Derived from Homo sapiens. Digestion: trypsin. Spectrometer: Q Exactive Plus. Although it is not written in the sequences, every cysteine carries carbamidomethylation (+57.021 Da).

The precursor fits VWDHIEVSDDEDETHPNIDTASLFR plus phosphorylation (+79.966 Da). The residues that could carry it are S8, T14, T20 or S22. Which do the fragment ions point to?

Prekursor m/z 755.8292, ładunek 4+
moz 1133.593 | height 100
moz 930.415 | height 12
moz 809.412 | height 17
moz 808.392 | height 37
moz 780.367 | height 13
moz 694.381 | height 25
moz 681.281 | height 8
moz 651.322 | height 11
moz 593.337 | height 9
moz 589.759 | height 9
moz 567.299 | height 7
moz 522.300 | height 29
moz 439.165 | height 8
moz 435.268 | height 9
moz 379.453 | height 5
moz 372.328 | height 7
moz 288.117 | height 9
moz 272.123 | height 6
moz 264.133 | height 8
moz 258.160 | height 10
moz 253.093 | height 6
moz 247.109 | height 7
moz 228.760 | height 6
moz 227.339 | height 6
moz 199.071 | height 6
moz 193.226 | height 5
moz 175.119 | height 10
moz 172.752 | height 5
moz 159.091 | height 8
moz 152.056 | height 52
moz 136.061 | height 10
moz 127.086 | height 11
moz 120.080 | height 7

The site turns out to be S8: VWDHIEVS(ph)DDEDETHPNIDTASLFR. Evidence: y14^2 at 808.392 and y16^2 at 930.415. Fits S8. Does not fit T14. Evidence: y6 at 694.381, y14^2 at 808.392 and y10 at 1133.593. Fits S8. Does not fit T20. On the basis of y4 at 522.300, y14^2 at 808.392 and y10 at 1133.593, the site that fits is S8, not S22.

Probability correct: 0.98
Fragment ions:
175.119 y1 +R
435.268 y3 +LF
522.300 y4 +S
593.337 y5 +A
694.381 y6 +T
809.412 y7 +D
1133.593 y10 +PNI
567.299 y10^2
808.392 y14^2
930.415 y16^2 +DE
651.322 b5
780.367 b6 +E
589.759 b10-H3PO4^2
258.160 a2
253.093 DH internal
288.117 DTA internal
120.080 imm F
159.091 imm W